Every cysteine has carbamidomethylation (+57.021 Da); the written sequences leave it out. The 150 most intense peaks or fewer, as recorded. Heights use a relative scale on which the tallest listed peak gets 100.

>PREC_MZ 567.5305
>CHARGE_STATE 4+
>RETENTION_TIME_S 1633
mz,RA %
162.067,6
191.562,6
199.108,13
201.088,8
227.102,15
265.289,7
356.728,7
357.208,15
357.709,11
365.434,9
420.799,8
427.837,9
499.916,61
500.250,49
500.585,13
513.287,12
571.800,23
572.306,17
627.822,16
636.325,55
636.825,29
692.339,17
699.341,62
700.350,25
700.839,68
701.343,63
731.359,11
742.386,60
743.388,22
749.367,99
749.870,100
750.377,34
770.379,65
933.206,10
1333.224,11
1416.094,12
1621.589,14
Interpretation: VRGEAEGAPEENSVETRPSPR
Est. probability: 0.90
Chemical formula: C92H151N31O36
Calculated mass: 2266.0938 Da
Intensity explained: 88%
Bonds covered: 7 of 20
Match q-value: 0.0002
Observed mass: 2266.093 Da
Order taken from the database: V1-A5, E6-G7, N12-E15, T16-R21
Identified fragments: int(PE-CO) at 199.108 | int(EA) at 201.088 | int(PE) at 227.102 | y6^2 at 357.208 | y6^2+i at 357.709 | y13^3 at 499.916 | y13^3+i at 500.250 | y13^3+2i at 500.585 | b5 at 513.287 | y10^2 at 571.800 | y10^2+i at 572.306 | y11^2 at 636.325 | y11^2+i at 636.825 | y12-NH3^2 at 692.339 | b7 at 699.341 | b7+i at 700.350 | y12^2 at 700.839 | y12^2+i at 701.343 | a8 at 742.386 | a8+i at 743.388 | y13^2 at 749.367 | y13^2+i at 749.870 | y13^2+2i at 750.377 | b8 at 770.379

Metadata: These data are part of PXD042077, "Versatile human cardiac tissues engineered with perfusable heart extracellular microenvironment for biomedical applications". Species: Sus scrofa domesticus. The sample: material: decellularized heart extracellular matrix hydrogel. Protein digestion was performed with trypsin. The mass spectrometer used was Q Exactive HF, with HCD as the fragmentation method.